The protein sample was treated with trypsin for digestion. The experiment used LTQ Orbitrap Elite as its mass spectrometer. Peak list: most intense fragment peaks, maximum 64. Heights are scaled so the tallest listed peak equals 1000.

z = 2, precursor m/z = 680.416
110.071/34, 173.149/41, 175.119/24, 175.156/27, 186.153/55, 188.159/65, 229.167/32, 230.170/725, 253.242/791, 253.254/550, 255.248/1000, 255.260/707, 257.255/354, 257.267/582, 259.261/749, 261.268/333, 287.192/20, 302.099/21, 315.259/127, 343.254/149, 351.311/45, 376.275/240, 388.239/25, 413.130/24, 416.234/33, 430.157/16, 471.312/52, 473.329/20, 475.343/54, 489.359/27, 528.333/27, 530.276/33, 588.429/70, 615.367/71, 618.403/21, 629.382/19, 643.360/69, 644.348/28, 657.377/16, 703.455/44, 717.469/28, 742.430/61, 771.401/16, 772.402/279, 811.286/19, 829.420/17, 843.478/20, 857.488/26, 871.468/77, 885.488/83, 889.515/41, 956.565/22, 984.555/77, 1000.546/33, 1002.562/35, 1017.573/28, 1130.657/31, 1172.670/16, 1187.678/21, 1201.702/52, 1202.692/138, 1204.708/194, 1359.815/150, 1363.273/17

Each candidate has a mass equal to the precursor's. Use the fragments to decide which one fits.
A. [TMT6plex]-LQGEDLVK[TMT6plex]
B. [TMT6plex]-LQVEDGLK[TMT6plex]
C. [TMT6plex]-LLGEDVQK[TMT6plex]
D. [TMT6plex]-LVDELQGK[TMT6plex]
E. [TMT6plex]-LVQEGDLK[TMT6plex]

Best fit: A
How many b and y ions match? 13 for A, 8 for B, 4 for C, 4 for D and 6 for E.

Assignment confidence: firm
Fragment annotation: 230.170 (tag ion), 772.402 (b5+), 376.275 (y1+), 1359.815 (parent+), 343.254 (b1+), 315.259 (a1+), 885.488 (b6+), 984.555 (b7+), 588.429 (y3+), 475.343 (y2+), 471.312 (b2+), 703.455 (y4+), 889.515 (y6+), 1000.546 (y7-NH3+), 1017.573 (y7+), 528.333 (b3+), 857.488 (a6+), 956.565 (a7+), 629.382 (a4+), 657.377 (b4+)